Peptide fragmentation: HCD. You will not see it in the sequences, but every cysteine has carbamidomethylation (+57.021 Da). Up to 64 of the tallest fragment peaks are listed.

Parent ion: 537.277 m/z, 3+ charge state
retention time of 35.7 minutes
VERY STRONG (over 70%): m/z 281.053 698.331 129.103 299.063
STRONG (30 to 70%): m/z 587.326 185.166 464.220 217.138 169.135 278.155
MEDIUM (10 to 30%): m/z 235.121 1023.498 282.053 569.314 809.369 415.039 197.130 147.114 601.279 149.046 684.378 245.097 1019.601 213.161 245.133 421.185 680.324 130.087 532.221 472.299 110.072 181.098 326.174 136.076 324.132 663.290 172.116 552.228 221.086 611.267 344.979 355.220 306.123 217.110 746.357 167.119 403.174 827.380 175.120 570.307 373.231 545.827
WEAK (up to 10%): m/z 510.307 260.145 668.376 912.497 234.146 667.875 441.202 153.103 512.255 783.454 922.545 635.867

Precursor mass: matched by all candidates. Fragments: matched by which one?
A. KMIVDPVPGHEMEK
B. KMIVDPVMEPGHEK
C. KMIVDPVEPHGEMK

Choice C (KMIVDPVEPHGEMK).

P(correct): 0.99
Matched peaks: 147.114 = y(1)+; 278.155 = y(2)+; 464.220 = y(4)+; 601.279 = y(5)+; 698.331 = y(6)+; 827.380 = y(7)+; 1023.498 = y(9)+; 512.255 = y(9)++; 260.145 = b(2)+; 373.231 = b(3)+; 472.299 = b(4)+; 587.326 = b(5)+; 684.378 = b(6)+; 783.454 = b(7)+; 912.497 = b(8)+; 129.103 = y(1)-H2O+; 130.087 = y(1)-NH3+; 680.324 = y(6)-H2O+; 809.369 = y(7)-H2O+; 355.220 = b(3)-H2O+; 569.314 = b(5)-H2O+; 306.123 = HGE-H2O internal; 324.132 = HGE internal; 326.174 = PVE internal; 421.185 = EPHG internal; 441.202 = DPVE internal; 552.228 = PHGEM internal; 110.072 = H immonium